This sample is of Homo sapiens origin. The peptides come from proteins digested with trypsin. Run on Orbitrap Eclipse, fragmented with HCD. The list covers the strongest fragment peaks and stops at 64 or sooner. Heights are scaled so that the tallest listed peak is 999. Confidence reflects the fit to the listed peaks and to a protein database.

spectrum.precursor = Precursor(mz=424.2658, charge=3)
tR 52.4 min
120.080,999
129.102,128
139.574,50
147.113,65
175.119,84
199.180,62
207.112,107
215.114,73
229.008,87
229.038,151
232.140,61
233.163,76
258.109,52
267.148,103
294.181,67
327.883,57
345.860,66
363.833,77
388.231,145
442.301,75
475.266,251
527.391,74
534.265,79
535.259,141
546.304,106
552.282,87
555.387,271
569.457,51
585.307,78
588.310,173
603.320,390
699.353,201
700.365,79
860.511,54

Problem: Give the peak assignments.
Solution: y1 at 175.12; y2 at 232.14; y4 at 388.23; y5 at 475.27; y6 at 546.30; y7 at 603.32; b4 at 442.30; b5 at 555.39; y2-NH3 at 215.11; y7-H2O at 585.31; a5 at 527.39

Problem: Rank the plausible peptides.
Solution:
#1 KTLVLIGASGVGR | 99%

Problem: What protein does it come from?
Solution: 55 kDa erythrocyte membrane protein (MPP1, Q00013), residues 283 to 295.